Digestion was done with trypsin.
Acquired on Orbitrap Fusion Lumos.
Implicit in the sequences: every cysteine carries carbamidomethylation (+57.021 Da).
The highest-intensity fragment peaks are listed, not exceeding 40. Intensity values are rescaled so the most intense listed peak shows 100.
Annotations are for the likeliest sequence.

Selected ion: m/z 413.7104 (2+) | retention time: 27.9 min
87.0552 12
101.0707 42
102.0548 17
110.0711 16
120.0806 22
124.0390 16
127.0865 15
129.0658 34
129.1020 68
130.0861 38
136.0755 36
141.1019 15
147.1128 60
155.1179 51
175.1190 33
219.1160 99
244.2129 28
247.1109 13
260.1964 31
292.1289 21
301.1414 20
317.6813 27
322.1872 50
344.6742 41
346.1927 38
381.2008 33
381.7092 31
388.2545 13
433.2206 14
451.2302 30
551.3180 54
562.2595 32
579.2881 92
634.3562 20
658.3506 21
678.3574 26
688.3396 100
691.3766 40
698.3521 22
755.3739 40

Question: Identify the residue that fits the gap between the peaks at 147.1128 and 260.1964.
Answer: A gap of 113.0836 fits leucine or isoleucine (L/I), residue mass 113.0841.

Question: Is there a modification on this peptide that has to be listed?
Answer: The answer is yes: oxidation on M3.

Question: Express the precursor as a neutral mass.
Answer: Computed: 825.406 Da. Method: (m/z − 1.00728) × 2.

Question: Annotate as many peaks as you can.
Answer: 147.11 y1, 260.20 y2, 388.25 y3, 551.32 y4, 698.35 y5, 755.37 y6, 129.07 b2, 129.10 y1-H2O, 130.09 y1-NH3, 634.36 y5-CH4SO, 691.38 y6-CH4SO, 101.07 a2, 381.71 precursor-CH4SO^2, 136.08 Imm-Y

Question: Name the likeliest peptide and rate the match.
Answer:
* AGM[Oxidation]YQIK 99%